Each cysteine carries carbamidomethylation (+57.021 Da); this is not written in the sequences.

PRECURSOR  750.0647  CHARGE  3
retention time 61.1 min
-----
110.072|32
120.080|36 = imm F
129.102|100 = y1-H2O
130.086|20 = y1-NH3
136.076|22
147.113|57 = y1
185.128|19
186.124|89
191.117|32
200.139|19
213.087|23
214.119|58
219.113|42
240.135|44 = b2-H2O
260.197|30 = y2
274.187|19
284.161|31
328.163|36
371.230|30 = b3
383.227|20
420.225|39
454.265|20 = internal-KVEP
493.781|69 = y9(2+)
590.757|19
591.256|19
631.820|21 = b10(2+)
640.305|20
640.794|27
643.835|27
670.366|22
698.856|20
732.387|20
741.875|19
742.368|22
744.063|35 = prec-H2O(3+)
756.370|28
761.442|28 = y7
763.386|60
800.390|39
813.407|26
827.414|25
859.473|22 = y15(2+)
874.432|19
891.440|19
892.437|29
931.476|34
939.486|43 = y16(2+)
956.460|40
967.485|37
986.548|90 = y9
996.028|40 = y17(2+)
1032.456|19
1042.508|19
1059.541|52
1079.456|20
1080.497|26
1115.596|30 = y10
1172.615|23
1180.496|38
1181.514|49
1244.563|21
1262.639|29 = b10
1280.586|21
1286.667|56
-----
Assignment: EKLCFLDKVEPQATISEIK [90%]
Modifications: only the fixed ones; Calculated mass: 2247.1821 Da; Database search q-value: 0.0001; Source protein: Very-long-chain enoyl-CoA reductase (Tecr, Q9CY27); Protein positions: 15-33; Neutral mass: 2247.172 Da; Residues whose order the peaks leave open: E1-K2, F5-V9, P11-Q12, A13-E17
Likely co-fragmented peptide: NVNIQNFHISWK/2 at m/z 750.39, with b2 214.119, b3 328.163, y3 420.225, y5 670.366, y7 931.476, y8 1059.541, y9 1172.615, y10 1286.667

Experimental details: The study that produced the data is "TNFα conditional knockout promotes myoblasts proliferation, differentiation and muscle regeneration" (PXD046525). The sample derives from Mus musculus. Recorded for this sample: material: primary myoblasts; genotype: floxed control (Tnf flox); time: 2 days differentiation; extract: nuclear protein fraction. The protease here was trypsin. Fragmentation was carried out by HCD, with Orbitrap Exploris 480 as the instrument.